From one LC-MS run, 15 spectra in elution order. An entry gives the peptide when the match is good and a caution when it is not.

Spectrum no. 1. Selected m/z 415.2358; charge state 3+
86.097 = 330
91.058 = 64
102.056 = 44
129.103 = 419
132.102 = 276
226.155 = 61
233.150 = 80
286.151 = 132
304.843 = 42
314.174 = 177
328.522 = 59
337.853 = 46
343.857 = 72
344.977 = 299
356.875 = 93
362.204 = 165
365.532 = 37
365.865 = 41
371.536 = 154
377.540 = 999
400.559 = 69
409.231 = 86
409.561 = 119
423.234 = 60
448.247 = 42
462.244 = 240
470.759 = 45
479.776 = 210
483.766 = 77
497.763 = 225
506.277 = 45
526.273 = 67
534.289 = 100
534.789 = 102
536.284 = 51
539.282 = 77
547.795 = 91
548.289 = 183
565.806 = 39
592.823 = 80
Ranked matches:
* REARARAEATL - 0.90
Protein's organism: Homo sapiens
Fragment assignments: {"132.10": "y1", "233.15": "y2", "479.78": "y9 2+", "286.15": "b2", "470.76": "b8 2+", "506.28": "b9 2+", "362.20": "b6-NH3 2+", "462.24": "b8-NH3 2+", "497.76": "b9-NH3 2+", "547.80": "b10-H2O 2+", "548.29": "b10-NH3 2+", "409.23": "prec-H2O 3+", "409.56": "prec-NH3 3+", "86.10": "Imm-L/I", "102.06": "Imm-E"}

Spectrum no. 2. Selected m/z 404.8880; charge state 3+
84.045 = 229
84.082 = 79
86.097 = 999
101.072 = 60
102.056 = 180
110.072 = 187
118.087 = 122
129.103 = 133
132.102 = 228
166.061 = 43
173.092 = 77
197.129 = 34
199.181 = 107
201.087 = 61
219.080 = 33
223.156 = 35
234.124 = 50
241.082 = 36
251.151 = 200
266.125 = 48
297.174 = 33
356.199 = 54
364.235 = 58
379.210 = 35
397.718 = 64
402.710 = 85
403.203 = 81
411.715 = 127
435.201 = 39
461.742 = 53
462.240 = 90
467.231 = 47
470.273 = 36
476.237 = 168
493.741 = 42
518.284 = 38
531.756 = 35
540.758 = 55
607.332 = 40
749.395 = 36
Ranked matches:
* LLHQEGAKM[Oxidation]AV - 0.90
Protein's organism: Homo sapiens
Fragment assignments: {"118.09": "y1", "493.74": "y9 2+", "364.24": "b3", "749.40": "b7", "461.74": "y9-CH4SO 2+", "199.18": "a2", "379.21": "internal LHQ", "84.05": "Imm-E-H2O", "84.08": "Imm-K-NH3", "86.10": "Imm-L/I", "101.07": "Imm-Q", "102.06": "Imm-E", "110.07": "Imm-H"}

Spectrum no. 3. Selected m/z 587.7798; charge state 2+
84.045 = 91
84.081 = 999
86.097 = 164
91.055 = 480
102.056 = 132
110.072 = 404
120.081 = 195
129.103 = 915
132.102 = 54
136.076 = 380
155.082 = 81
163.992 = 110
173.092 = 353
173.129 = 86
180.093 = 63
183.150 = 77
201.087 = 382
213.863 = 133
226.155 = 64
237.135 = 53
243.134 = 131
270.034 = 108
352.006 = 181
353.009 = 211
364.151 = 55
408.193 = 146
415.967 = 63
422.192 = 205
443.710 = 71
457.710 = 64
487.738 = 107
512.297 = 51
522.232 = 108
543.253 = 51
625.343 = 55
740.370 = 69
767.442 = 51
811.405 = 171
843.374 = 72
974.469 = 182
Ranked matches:
* AEYADRHAEL - 0.99
Protein's organism: Homo sapiens
Fragment assignments: {"132.10": "y1", "625.34": "y5", "740.37": "y6", "811.41": "y7", "974.47": "y8", "487.74": "y8 2+", "201.09": "b2", "364.15": "b3", "843.37": "b7", "422.19": "b7 2+", "457.71": "b8 2+", "522.23": "b9 2+", "243.13": "y2-H2O", "543.25": "y9-H2O 2+", "173.09": "a2", "84.05": "Imm-E-H2O", "86.10": "Imm-L/I", "102.06": "Imm-E", "110.07": "Imm-H", "136.08": "Imm-Y"}

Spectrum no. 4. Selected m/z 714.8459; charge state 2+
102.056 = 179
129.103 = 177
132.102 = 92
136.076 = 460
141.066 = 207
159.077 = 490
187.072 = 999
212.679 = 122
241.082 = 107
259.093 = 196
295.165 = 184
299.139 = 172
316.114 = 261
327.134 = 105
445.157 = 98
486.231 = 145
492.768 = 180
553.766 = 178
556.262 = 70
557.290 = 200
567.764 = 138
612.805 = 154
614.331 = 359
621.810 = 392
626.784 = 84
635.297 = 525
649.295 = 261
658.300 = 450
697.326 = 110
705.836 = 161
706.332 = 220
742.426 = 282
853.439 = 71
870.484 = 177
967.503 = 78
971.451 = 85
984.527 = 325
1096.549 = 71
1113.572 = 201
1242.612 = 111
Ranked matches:
* GEEENQKRYYL - 0.99
Protein's organism: Homo sapiens
Fragment assignments: {"132.10": "y1", "295.17": "y2", "614.33": "y4", "742.43": "y5", "870.48": "y6", "984.53": "y7", "492.77": "y7 2+", "1113.57": "y8", "557.29": "y8 2+", "1242.61": "y9", "621.81": "y9 2+", "187.07": "b2", "316.11": "b3", "445.16": "b4", "971.45": "b8", "486.23": "b8 2+", "567.76": "b9 2+", "649.30": "b10 2+", "967.50": "y7-NH3", "1096.55": "y8-NH3", "612.81": "y9-H2O 2+", "159.08": "a2", "705.84": "prec-H2O 2+", "706.33": "prec-NH3 2+", "241.08": "internal EE-H2O", "259.09": "internal EE", "299.14": "internal YY-CO", "327.13": "internal YY", "102.06": "Imm-E", "136.08": "Imm-Y"}

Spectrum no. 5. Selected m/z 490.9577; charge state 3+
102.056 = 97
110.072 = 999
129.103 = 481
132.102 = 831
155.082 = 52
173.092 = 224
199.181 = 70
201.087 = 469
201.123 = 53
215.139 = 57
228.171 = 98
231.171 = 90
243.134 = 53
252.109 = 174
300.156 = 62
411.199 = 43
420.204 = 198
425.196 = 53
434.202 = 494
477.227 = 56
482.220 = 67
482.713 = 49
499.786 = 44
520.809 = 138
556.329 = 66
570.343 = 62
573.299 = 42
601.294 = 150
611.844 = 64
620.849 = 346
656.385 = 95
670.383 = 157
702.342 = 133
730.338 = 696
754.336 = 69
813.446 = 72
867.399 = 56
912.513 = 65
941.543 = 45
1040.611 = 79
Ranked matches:
* AEVKGKKQELEVL - 0.99
Protein's organism: Homo sapiens
Fragment assignments: {"132.10": "y1", "231.17": "y2", "201.09": "b2", "300.16": "b3", "499.79": "b9 2+", "556.33": "b10 2+", "620.85": "b11 2+", "670.38": "b12 2+", "611.84": "b11-H2O 2+", "173.09": "a2", "102.06": "Imm-E"}

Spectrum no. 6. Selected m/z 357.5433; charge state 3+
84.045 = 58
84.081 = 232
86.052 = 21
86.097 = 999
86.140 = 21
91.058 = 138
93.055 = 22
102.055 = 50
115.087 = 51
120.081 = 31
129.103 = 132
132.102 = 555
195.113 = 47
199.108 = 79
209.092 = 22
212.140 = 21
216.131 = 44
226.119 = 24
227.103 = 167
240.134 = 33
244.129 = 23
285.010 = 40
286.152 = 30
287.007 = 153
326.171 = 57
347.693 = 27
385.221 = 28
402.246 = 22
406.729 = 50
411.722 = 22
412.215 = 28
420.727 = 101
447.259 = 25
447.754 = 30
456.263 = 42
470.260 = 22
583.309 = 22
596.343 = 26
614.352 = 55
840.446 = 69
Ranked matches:
* KEKVEPEVL - 0.90
Protein's organism: Homo sapiens
Fragment assignments: {"132.10": "y1", "614.35": "b5", "840.45": "b7", "420.73": "b7 2+", "470.26": "b8 2+", "240.13": "b2-H2O", "596.34": "b5-H2O", "347.69": "b6-NH3 2+", "411.72": "b7-H2O 2+", "412.22": "b7-NH3 2+", "199.11": "internal EP-CO", "209.09": "internal EP-H2O", "227.10": "internal EP", "326.17": "internal VEP", "84.05": "Imm-E-H2O", "84.08": "Imm-K-NH3", "86.10": "Imm-L/I", "102.06": "Imm-E"}

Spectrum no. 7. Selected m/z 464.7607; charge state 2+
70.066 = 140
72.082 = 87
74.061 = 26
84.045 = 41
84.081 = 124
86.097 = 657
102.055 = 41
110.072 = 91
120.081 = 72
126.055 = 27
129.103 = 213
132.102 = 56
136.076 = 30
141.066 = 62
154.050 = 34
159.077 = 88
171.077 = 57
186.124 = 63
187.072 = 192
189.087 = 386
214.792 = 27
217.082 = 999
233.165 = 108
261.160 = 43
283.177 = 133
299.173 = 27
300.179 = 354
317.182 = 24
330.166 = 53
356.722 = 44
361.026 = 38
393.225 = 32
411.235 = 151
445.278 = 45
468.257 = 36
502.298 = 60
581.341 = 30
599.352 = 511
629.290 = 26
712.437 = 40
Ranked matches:
* SELPGKQGL - 0.99
Protein's organism: Homo sapiens
Fragment assignments: {"132.10": "y1", "317.18": "y3", "445.28": "y4", "502.30": "y5", "599.35": "y6", "300.18": "y6 2+", "712.44": "y7", "356.72": "y7 2+", "217.08": "b2", "330.17": "b3", "299.17": "y3-H2O", "189.09": "a2", "186.12": "internal GK", "283.18": "internal PGK", "411.24": "internal PGKQ", "468.26": "internal PGKQG", "70.07": "Imm-P", "84.05": "Imm-E-H2O", "84.08": "Imm-K-NH3", "86.10": "Imm-L/I", "102.06": "Imm-E"}

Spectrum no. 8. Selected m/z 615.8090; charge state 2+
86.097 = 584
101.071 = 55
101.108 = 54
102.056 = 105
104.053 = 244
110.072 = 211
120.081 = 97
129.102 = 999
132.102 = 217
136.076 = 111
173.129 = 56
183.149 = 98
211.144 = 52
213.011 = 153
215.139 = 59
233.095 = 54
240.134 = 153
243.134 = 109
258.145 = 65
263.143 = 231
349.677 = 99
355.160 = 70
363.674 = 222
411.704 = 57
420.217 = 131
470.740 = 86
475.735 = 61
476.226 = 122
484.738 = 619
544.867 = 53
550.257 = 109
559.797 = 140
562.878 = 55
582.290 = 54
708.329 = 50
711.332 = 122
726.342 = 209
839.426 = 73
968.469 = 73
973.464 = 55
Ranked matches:
* KETETHLEML - 0.99
Protein's organism: Homo sapiens
Fragment assignments: {"132.10": "y1", "263.14": "y2", "973.46": "y8", "258.15": "b2", "726.34": "b6", "363.67": "b6 2+", "839.43": "b7", "420.22": "b7 2+", "968.47": "b8", "484.74": "b8 2+", "550.26": "b9 2+", "240.13": "b2-H2O", "708.33": "b6-H2O", "355.16": "b6-NH3 2+", "411.70": "b7-NH3 2+", "475.74": "b8-H2O 2+", "476.23": "b8-NH3 2+", "101.11": "a1", "215.14": "internal LE-CO", "243.13": "internal LE", "86.10": "Imm-L/I", "102.06": "Imm-E", "104.05": "Imm-M", "110.07": "Imm-H"}

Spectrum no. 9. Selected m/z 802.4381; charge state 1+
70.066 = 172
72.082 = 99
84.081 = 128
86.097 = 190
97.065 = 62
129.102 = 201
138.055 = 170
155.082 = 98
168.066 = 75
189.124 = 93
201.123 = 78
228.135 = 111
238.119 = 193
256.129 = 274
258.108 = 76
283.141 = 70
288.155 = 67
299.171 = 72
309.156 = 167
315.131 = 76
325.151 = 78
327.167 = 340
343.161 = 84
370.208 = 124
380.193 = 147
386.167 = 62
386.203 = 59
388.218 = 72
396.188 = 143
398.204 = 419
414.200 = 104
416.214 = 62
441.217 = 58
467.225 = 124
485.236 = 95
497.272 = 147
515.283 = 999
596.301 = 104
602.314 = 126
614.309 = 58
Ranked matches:
* SLSPGTAAV - 0.90
Protein's organism: Homo sapiens
Fragment assignments: {"189.12": "y2", "515.28": "y6", "602.31": "y7", "201.12": "b2", "288.16": "b3", "614.31": "b7", "497.27": "y6-H2O", "596.30": "b7-H2O", "238.12": "internal PGT-H2O", "256.13": "internal PGT", "327.17": "internal PGTA", "343.16": "internal SPGT", "398.20": "internal PGTAA", "70.07": "Imm-P", "72.08": "Imm-V", "86.10": "Imm-L/I"}
Likely interfering peptide: GEAGVAGAGL, 1+, precursor 801.41. Ions: b3 258.11, b4 315.13, y5 388.22, b5 414.20, b6 485.24

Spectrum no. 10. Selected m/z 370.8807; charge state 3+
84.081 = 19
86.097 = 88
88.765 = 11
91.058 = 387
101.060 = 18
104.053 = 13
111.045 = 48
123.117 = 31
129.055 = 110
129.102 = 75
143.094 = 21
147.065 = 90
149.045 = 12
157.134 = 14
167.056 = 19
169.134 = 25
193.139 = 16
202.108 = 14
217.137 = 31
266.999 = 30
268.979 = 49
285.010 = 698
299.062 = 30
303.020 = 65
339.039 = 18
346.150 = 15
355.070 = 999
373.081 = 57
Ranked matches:
* LMLKDYTKV - 0.60
Fragment assignments: {"217.14": "a2", "84.08": "Imm-K-NH3", "86.10": "Imm-L/I", "104.05": "Imm-M"}

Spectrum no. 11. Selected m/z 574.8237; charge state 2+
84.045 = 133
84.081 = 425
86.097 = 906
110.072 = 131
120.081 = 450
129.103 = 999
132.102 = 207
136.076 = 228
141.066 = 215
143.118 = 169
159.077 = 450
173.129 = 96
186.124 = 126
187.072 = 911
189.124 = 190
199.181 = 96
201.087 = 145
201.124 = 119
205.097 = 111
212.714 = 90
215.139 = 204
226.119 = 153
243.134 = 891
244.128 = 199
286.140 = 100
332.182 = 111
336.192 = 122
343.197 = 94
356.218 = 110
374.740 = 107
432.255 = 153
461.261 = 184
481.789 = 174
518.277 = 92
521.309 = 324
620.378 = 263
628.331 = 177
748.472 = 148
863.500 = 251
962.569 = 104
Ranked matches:
* GEVDKVGKFGL - 0.99
Protein's organism: Homo sapiens
Fragment assignments: {"132.10": "y1", "189.12": "y2", "336.19": "y3", "521.31": "y5", "620.38": "y6", "748.47": "y7", "374.74": "y7 2+", "863.50": "y8", "432.26": "y8 2+", "962.57": "y9", "481.79": "y9 2+", "187.07": "b2", "286.14": "b3", "628.33": "b6", "159.08": "a2", "186.12": "internal GK", "205.10": "internal FG", "244.13": "internal DK", "343.20": "internal VDK", "84.05": "Imm-E-H2O", "84.08": "Imm-K-NH3", "86.10": "Imm-L/I", "120.08": "Imm-F"}

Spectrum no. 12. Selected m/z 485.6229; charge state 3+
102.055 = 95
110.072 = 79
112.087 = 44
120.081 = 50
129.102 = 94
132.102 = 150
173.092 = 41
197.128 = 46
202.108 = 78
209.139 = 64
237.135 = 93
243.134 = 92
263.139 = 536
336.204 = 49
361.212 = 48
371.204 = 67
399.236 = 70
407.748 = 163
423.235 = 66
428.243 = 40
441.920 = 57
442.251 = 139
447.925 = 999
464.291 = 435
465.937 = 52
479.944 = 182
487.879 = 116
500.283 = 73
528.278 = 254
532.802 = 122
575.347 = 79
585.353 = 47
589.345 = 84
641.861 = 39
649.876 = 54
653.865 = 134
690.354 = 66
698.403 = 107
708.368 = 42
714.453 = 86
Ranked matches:
* REIEGRAIRLEL - 0.99
Protein's organism: Homo sapiens
Fragment assignments: {"132.10": "y1", "714.45": "y6", "464.29": "y8 2+", "585.35": "y10 2+", "649.88": "y11 2+", "399.24": "b3", "528.28": "b4", "371.20": "b6 2+", "243.13": "y2-H2O", "532.80": "b9-NH3 2+", "589.35": "b10-NH3 2+", "653.87": "b11-NH3 2+", "500.28": "a4", "479.94": "prec-NH3 3+", "102.06": "Imm-E", "112.09": "Imm-R-NH3"}

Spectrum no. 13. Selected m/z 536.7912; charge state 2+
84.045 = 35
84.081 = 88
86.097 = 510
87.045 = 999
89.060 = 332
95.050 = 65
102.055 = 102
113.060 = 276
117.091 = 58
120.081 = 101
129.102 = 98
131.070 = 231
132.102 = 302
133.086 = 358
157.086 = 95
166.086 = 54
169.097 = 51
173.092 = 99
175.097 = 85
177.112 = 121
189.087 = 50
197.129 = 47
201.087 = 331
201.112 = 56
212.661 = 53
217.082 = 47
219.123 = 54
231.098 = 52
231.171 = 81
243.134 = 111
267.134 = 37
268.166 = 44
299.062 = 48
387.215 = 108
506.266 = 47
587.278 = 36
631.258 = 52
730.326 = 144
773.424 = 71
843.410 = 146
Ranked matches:
* AEVPAVKDML - 0.90
Protein's organism: Homo sapiens
Fragment assignments: {"132.10": "y1", "506.27": "y4", "773.42": "y7", "387.22": "y7 2+", "201.09": "b2", "173.09": "a2", "268.17": "internal VPA", "84.05": "Imm-E-H2O", "84.08": "Imm-K-NH3", "86.10": "Imm-L/I", "102.06": "Imm-E"}

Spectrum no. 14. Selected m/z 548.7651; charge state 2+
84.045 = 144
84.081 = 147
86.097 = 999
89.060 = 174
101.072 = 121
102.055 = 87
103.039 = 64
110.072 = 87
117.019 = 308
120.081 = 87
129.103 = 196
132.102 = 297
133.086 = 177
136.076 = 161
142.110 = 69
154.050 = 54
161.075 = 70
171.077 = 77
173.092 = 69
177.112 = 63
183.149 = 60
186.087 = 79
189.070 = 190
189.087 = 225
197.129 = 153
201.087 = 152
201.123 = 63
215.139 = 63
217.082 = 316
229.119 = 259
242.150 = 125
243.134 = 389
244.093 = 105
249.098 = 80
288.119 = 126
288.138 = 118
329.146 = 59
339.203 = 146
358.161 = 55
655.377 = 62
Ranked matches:
* SEAASYLDQI - 0.90
Protein's organism: Homo sapiens
Fragment assignments: {"132.10": "y1", "217.08": "b2", "288.12": "b3", "242.15": "y2-H2O", "243.13": "y2-NH3", "358.16": "y3-NH3", "189.09": "a2", "173.09": "internal EA-CO", "201.09": "internal EA", "201.12": "internal LD-CO", "229.12": "internal LD", "244.09": "internal DQ", "84.05": "Imm-E-H2O", "86.10": "Imm-L/I", "101.07": "Imm-Q", "102.06": "Imm-E", "136.08": "Imm-Y"}

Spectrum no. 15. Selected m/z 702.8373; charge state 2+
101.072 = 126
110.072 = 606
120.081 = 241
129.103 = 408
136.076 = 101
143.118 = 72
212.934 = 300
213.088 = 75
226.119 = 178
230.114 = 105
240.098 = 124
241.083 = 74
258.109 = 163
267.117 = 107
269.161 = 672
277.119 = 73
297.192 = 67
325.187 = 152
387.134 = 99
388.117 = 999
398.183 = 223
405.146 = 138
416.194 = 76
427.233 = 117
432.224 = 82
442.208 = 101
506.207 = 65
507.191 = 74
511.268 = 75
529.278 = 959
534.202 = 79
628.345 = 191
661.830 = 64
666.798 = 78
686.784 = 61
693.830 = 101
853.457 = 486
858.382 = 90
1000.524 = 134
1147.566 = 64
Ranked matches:
* QEM[Oxidation]FPQVPYHL - 0.99
Protein's organism: Homo sapiens
Fragment assignments: {"269.16": "y2", "432.22": "y3", "529.28": "y4", "628.35": "y5", "853.46": "y7", "427.23": "y7 2+", "1000.52": "y8", "1147.57": "y9", "258.11": "b2", "405.15": "b3", "511.27": "y4-H2O", "240.10": "b2-H2O", "241.08": "b2-NH3", "387.13": "b3-H2O", "388.12": "b3-NH3", "534.20": "b4-H2O", "858.38": "b7-H2O", "101.07": "a1", "230.11": "a2", "693.83": "prec-H2O 2+", "226.12": "internal PQ", "325.19": "internal PQV", "398.18": "internal PYH", "110.07": "Imm-H", "120.08": "Imm-F", "136.08": "Imm-Y"}

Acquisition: Source organism: Homo sapiens. Conditions of this sample: strain: HAP1; material: cultured cells; extract: HLA class I immunopeptides (W6/32 immunoprecipitation). Enzyme: none (no digestion step). Tandem mass spectra were obtained on Q Exactive HF by means of HCD fragmentation.